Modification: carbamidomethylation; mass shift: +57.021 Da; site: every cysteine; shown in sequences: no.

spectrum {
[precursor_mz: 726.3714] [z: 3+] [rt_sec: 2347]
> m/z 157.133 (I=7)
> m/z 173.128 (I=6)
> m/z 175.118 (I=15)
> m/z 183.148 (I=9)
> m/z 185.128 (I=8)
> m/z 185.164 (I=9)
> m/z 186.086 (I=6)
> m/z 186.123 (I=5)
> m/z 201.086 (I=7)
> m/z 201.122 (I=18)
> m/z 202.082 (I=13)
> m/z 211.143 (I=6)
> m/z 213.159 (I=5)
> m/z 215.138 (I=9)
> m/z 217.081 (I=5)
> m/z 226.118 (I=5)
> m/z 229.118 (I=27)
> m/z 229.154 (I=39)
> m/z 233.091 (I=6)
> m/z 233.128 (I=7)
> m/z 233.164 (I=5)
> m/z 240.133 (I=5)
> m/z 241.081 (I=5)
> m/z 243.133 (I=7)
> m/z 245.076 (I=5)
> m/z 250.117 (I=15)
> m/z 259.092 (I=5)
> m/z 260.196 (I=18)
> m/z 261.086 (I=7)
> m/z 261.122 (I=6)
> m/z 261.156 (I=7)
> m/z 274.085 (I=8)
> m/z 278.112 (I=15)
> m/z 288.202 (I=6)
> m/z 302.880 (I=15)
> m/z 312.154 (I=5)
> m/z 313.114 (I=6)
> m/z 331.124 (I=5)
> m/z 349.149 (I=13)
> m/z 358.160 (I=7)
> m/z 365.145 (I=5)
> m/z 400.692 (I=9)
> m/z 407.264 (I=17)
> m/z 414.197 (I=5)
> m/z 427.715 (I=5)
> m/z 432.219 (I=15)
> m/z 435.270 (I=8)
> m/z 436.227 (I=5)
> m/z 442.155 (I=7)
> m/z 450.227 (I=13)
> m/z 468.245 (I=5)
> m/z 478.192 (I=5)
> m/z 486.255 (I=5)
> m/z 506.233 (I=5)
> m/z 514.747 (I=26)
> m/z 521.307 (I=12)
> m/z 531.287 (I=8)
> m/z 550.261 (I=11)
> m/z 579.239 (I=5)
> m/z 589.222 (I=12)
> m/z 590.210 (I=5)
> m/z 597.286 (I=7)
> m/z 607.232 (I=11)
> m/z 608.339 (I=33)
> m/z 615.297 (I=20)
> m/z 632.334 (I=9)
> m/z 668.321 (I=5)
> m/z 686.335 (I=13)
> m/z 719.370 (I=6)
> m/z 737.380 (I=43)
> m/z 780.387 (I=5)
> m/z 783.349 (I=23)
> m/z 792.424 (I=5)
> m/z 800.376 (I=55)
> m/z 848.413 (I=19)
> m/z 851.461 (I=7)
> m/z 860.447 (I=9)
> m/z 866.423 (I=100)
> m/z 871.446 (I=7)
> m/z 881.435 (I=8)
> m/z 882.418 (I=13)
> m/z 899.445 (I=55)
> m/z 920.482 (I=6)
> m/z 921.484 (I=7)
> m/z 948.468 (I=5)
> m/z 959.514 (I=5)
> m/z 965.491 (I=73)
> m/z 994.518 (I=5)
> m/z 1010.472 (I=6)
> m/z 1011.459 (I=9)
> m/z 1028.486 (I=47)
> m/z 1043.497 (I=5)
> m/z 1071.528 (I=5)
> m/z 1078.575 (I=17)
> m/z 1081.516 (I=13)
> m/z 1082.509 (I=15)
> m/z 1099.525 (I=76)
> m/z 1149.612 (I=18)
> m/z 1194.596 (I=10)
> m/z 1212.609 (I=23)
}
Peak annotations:
mz,ion
260.196,y2
407.264,y3
521.307,y4
261.156,y4²⁺
608.339,y5
737.380,y6
866.423,y7
965.491,y8
1078.575,y9
1149.612,y10
486.255,b4
615.297,b5
686.335,b6
800.376,b7
400.692,b7²⁺
899.445,b8
450.227,b8²⁺
1028.486,b9
514.747,b9²⁺
1099.525,b10
550.261,b10²⁺
1212.609,b11
719.370,y6-H2O
848.413,y7-H2O
948.468,y8-NH3
240.133,b2-H2O
468.245,b4-H2O
597.286,b5-H2O
668.321,b6-H2O
783.349,b7-NH3
881.435,b8-H2O
882.418,b8-NH3
1010.472,b9-H2O
1011.459,b9-NH3
506.233,b9-NH3²⁺
1081.516,b10-H2O
1194.596,b11-H2O
871.446,a8
1071.528,a10
157.133,AL-CO internal
185.128,AL internal
185.164,LV-CO internal
186.086,AN internal
201.086,EA internal
201.122,DL-CO internal
202.082,SN internal
213.159,LV internal
215.138,LE-CO internal
217.081,ES internal
229.118,DL internal
241.081,EE-H2O internal
243.133,LE internal
259.092,EE internal
313.114,ESN-H2O internal
331.124,ESN internal
349.149,SNF internal
358.160,DLE internal
414.197,EANV internal
478.192,ESNF internal
Call: [Acetyl]-KSDLEANVEALVEESNFLK
Estimated confidence: 0.85
Other possibilities: another sequence or form, 0.15
Molecular formula: C95H153N23O35
Calculated mass: 2176.0899 Da
Error: +1.1 ppm
Matched intensity: 74%
Bonds covered: 14 of 18
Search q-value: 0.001

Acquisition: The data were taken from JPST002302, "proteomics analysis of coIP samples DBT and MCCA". Sample from Mus musculus. Experimental condition: genotype: wild type; treatment: anti-MCCA antibody pull-down. The proteins were cleaved with trypsin. For these measurements the instrument was Q Exactive and fragmentation was done by HCD.